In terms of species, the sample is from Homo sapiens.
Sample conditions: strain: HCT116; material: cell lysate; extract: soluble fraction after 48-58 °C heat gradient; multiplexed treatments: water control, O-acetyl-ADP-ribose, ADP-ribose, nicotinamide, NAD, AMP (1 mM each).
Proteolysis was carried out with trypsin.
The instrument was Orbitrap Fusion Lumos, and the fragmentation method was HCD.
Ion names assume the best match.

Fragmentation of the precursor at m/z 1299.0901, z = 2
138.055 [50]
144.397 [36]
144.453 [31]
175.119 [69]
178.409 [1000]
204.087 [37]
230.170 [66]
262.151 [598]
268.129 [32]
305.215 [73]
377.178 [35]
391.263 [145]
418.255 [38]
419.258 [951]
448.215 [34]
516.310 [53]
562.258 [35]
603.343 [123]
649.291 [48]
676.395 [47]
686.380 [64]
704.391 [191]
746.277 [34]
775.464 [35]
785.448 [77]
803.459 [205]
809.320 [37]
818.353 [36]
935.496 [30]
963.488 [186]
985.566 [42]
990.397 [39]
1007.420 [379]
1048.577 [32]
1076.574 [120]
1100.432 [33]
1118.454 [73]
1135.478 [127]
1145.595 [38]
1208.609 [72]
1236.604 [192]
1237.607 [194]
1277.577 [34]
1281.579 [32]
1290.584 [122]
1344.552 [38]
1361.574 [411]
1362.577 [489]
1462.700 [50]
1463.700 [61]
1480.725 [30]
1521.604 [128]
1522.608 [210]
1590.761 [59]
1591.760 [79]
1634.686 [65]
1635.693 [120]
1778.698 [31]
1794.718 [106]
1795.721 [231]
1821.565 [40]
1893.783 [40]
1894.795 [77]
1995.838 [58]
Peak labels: 175.119 y1 | 262.151 y2 | 305.215 cleaved tag | 377.178 y3 | 391.263 a1 | 419.258 b1 | 448.215 y4 | 516.310 b2 | 562.258 y5 | 603.343 b3 | 649.291 y6 | 676.395 a4 | 686.380 b4-H2O | 704.391 b4 | 775.464 a5 | 785.448 b5-H2O | 803.459 b5 | 809.320 y7 | 935.496 a6 | 963.488 b6 | 990.397 y9-NH3 | 1007.420 y9 | 1048.577 a7 | 1076.574 b7 | 1118.454 y10-NH3 | 1135.478 y10 | 1208.609 a8 | 1236.604 b8 | 1237.607 b8 13C | 1290.584 parent-NH3++ | 1344.552 y12-NH3 | 1361.574 y12 | 1362.577 y12 13C | 1462.700 b10 | 1463.700 b10 13C | 1521.604 y13 | 1522.608 y13 13C | 1590.761 b11 | 1591.760 b11 13C | 1634.686 y14 | 1635.693 y14 13C | 1794.718 y15 | 1893.783 y16 | 1894.795 y16 13C
Plausible peptides:
  (+304.21)-NPSTVC(+57.02)LC(+57.02)PEQPTC(+57.02)SNADSR	very high, 99%
PTMs: a TMTpro tag on the N-terminus, carbamidomethylation on C6, carbamidomethylation on C8 and carbamidomethylation on C14; Elemental formula: C97[13C]7H170N30[15N]2O39S3; Calculated monoisotopic mass: 2596.1641 Da; Mass error: +0.6 ppm; Bonds covered: 17 of 19; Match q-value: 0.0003; Source protein: UPF0488 protein C8orf33 (C8orf33, Q9H7E9); Location: 37-56